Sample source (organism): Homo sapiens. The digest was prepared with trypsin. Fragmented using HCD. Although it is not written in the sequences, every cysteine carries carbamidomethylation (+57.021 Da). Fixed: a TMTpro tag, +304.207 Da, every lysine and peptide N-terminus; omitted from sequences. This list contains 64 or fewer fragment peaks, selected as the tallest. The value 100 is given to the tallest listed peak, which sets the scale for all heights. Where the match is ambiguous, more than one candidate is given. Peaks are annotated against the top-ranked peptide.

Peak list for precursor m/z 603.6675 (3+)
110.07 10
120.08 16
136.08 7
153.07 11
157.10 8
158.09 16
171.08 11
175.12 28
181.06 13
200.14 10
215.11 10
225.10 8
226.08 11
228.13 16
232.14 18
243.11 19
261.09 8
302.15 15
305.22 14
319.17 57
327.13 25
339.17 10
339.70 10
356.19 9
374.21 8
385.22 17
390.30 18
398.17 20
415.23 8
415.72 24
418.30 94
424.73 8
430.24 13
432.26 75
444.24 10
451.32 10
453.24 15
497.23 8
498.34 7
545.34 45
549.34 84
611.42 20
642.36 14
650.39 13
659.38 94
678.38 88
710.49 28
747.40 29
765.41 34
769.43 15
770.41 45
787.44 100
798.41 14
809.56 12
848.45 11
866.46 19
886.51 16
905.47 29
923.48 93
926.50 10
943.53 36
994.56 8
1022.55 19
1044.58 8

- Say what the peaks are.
  787.44 y7, 418.30 b1, 659.38 y6, 923.48 b6, 678.38 b3, 549.34 b2, 432.26 y4, 319.17 y3, 770.41 y7-NH3, 545.34 y5, 943.53 y9, 765.41 b4, 747.40 b4-H2O, 905.47 b6-H2O, 175.12 y1, 866.46 b5, 1022.55 b7, 243.11 QN internal, 232.14 y2, 390.30 a1, 385.22 y7-H2O²⁺, 886.51 y8, 228.13 VQ internal, 158.09 y1-NH3, 769.43 y7-H2O, 302.15 y3-NH3, 642.36 y6-NH3, 305.22 whole tag, 650.39 a3, 848.45 b5-H2O, 200.14 VQ-CO internal, 926.50 y9-NH3, 215.11 y2-NH3, 356.19 QNL internal, 157.10 GV internal, 1044.58 y10, 994.56 a7, 261.09 ME internal, 415.23 y4-NH3

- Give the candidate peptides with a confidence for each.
  1) IMESTGVQNLLSGR (99%)

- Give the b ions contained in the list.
  b1, b2, b3, b4, b5, b6 and b7.

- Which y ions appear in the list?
  y1, y2, y3, y4, y5, y6, y7, y8, y9 and y10.

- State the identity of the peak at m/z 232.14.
  The peak at m/z 232.14 is the ion y2, which here means the last 2 residues (GR), charge 1+.